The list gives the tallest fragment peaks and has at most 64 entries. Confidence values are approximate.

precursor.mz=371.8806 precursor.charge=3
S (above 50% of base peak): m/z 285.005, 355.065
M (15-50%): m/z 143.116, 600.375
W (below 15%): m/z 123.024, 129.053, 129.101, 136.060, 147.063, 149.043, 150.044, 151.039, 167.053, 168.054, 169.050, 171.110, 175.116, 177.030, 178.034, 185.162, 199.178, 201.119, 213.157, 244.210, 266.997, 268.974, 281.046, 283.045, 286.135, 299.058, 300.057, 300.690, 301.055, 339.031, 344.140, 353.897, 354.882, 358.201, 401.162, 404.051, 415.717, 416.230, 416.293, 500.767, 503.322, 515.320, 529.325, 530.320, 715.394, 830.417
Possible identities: {"LGLDDPSKLR": "99%"}
Calculated mass: 1112.6190 Da; Mass error: +0.9 ppm; Intensity explained: 20%; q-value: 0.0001
Peak assignments:
143.116 → a2
171.110 → b2
175.116 → y1
300.690 → y5^2+
358.201 → y6^2+
415.717 → y7^2+
416.293 → y3
500.767 → y9^2+
503.322 → y4
600.375 → y5
715.394 → y6
830.417 → y7

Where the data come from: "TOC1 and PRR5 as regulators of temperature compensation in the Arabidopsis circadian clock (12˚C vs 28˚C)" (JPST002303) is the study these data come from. The sample was taken from Arabidopsis thaliana. Peptides were generated by digestion with trypsin. MS2 spectra: HCD, acquired on Orbitrap Exploris 480.